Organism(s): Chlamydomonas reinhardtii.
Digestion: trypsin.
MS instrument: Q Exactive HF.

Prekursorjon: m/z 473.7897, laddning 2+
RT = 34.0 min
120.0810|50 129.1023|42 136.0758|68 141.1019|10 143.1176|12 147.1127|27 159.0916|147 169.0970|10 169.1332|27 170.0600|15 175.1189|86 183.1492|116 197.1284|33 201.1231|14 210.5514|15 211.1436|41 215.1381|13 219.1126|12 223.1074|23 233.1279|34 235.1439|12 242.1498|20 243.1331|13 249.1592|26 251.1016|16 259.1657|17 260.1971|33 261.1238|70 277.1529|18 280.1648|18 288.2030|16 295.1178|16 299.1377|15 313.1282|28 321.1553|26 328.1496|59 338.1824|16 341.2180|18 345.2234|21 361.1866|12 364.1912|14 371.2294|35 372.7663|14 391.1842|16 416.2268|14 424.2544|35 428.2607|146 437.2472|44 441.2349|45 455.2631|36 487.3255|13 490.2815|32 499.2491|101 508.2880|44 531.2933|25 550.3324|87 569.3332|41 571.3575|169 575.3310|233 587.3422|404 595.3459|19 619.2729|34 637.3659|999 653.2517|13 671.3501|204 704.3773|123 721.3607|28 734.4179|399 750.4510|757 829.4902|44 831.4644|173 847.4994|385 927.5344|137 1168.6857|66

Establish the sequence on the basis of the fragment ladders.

The neutral mass of the precursor (m/z 473.7897, 2+) is 945.565 Da.

The y series is read from the C-terminus and starts from water plus a proton (19.018):
y1 175.1189: +156.1011 = R
y2 338.1824: +163.0635 = Y
y3 437.2472: +99.0648 = V
y4 550.3324: +113.0852 = L/I
y5 637.3659: +87.0335 = S
y6 750.4510: +113.0851 = L/I
y7 847.4994: +97.0484 = P
Step from the final y ion to the whole peptide (MH+): 99.07 = V

Assigned peptide VPISLVYR, theoretical mass 945.565 Da. Caveat: nothing in these steps tells L from I.

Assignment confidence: 99%
Fragment ions: Imm-Y (136.0758) | a2 (169.1332) | y1 (175.1189) | internal PI-CO (183.1492) | b2 (197.1284) | internal IS (201.1231) | internal PI (211.1436) | y2-NH3 (321.1553) | y2 (338.1824) | y7²⁺ (424.2544) | y3 (437.2472) | y4 (550.3324) | y5 (637.3659) | y6 (750.4510) | y7-H2O (829.4902) | y7 (847.4994)